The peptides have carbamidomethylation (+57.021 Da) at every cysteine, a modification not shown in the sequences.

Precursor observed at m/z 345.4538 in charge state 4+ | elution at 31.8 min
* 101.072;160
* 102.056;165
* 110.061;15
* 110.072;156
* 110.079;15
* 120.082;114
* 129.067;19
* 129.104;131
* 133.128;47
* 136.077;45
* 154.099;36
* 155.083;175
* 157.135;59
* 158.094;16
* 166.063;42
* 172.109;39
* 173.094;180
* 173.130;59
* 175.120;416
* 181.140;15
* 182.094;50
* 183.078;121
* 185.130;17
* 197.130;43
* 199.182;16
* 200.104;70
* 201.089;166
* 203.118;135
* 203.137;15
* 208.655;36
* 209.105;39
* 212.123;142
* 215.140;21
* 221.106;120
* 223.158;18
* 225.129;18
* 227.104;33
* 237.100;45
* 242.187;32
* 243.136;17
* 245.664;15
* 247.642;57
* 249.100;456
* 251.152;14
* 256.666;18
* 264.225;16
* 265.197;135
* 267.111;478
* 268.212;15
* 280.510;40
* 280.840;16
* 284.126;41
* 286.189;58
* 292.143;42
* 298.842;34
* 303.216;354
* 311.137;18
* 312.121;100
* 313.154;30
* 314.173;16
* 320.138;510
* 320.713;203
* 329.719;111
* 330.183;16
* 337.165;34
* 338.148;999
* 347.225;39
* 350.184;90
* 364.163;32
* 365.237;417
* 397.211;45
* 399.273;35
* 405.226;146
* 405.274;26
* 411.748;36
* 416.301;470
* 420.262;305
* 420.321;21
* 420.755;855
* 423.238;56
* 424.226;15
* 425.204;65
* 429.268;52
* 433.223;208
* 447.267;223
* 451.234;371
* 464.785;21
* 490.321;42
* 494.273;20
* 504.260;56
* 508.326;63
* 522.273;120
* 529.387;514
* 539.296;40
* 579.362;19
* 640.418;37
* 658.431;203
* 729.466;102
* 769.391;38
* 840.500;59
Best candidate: EHALAQAELLKR
Chance of being right: 0.99
Modified residues: none
Elemental formula: C60H103N19O18
Calculated monoisotopic mass: 1377.7728 Da
Intensity explained: 76%
Protein match: Secretory carrier-associated membrane protein 1 (SCAMP1, O15126)
Location: 79-90
Order not fixed by the main ion series: E1-H2
Labelled peaks:
| m/z | ion |
|---|---|
| 101.07 | Imm-Q |
| 102.06 | a1 |
| 110.07 | Imm-H |
| 157.14 | int(AL-CO) |
| 158.09 | y1-NH3 |
| 172.11 | int(AQ-CO) |
| 173.09 | int(AE-CO) |
| 175.12 | y1 |
| 183.08 | int(AE-H2O) |
| 185.13 | int(AL) |
| 200.10 | int(AQ) |
| 201.09 | int(AE) |
| 208.66 | y3 2+ |
| 209.11 | int(HA) |
| 215.14 | int(EL-CO) |
| 242.19 | int(LK) |
| 243.14 | int(EL) |
| 249.10 | b2-H2O |
| 265.20 | y4 2+ |
| 267.11 | b2 |
| 286.19 | y2-NH3 |
| 303.22 | y2 |
| 314.17 | int(AEL) |
| 320.14 | b3-H2O |
| 320.71 | y5-H2O 2+ |
| 329.72 | y5 2+ |
| 338.15 | b3 |
| 365.24 | y6 2+ |
| 399.27 | y3-NH3 |
| 416.30 | y3 |
| 420.26 | y7-H2O 2+ |
| 420.76 | y7-NH3 2+ |
| 423.24 | a4 |
| 429.27 | y7 2+ |
| 433.22 | b4-H2O |
| 451.23 | b4 |
| 464.79 | y8 2+ |
| 494.27 | a5 |
| 504.26 | b5-H2O |
| 522.27 | b5 |
| 529.39 | y4 |
| 640.42 | y5-H2O |
| 658.43 | y5 |
| 729.47 | y6 |
| 840.50 | y7-NH3 |

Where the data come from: Sample origin: Homo sapiens. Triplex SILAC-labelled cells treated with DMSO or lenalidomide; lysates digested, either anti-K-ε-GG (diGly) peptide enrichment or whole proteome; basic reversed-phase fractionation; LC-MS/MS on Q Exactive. Protease: trypsin. Fragmentation type: HCD.